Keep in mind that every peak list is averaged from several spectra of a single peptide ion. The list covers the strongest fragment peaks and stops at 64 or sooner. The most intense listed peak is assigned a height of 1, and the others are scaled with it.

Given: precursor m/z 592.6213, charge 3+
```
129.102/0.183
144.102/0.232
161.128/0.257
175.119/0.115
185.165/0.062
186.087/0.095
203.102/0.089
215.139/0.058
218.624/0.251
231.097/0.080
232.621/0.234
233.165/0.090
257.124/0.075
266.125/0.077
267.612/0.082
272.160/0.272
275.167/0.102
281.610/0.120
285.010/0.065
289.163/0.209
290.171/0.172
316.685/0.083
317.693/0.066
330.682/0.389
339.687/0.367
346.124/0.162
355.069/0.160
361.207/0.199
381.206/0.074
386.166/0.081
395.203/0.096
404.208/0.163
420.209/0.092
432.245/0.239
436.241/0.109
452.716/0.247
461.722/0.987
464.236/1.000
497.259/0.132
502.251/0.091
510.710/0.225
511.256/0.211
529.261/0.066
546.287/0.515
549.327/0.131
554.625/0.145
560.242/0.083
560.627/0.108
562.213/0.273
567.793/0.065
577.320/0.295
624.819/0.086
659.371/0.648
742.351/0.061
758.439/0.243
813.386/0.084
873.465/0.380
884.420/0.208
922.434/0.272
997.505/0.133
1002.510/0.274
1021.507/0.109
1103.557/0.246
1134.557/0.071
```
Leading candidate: QPDAVMHLAAESHVDR 90%
Modifications: none | Calculated mass: 1774.8421 Da | Matched intensity: 8%
Annotated peaks:
| m/z | ion |
|---|---|
| 511.256 | b_5 |
| 884.420 | y_8 |
| 997.505 | y_9 |
| 175.119 | y_1 |
| 813.386 | y_7 |
| 1134.557 | y_10 |
| 567.793 | y_10^2 |
| 742.351 | y_6 |

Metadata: Sampled organism(s): Escherichia coli. The peptide ions were fragmented by HCD.